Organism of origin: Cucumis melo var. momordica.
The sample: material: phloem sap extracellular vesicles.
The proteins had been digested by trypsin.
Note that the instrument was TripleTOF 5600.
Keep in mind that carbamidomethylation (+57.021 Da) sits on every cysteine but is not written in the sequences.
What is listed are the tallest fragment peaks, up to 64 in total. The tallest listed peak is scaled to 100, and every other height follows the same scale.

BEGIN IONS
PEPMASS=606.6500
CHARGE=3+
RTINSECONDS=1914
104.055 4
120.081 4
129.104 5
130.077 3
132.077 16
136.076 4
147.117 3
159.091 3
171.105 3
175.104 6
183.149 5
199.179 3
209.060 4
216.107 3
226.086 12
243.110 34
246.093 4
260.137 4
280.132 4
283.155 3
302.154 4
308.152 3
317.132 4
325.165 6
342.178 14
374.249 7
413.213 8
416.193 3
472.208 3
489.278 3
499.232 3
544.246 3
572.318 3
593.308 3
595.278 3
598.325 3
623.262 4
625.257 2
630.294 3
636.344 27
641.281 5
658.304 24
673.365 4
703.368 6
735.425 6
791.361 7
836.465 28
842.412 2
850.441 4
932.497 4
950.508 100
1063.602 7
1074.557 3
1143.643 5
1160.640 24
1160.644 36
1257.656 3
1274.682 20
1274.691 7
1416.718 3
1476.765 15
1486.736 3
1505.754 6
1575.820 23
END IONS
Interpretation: NQVAMNPINTVFDAKR (confidence 75%); or NQVAMNPLNTVFDAKR (confidence 25%)
The sequence fits with Ile and with Leu.
Observed mass: 1816.928 Da
Peak labels (top candidate): 374.249 y3 | 489.278 y4 | 636.344 y5 | 735.425 y6 | 836.465 y7 | 950.508 y8 | 1063.602 y9 | 1160.644 y10 | 1274.682 y11 | 703.368 y12^2 | 1476.765 y13 | 1575.820 y14 | 243.110 b2 | 342.178 b3 | 413.213 b4 | 544.246 b5 | 658.304 b6 | 932.497 y8-18 | 572.318 y10-17^2 | 1257.656 y11-17 | 226.086 b2-17 | 641.281 b6-17 | 850.441 b8-18 | 246.093 internal MN | 302.154 internal VAM | 104.055 Imm-M | 120.081 Imm-F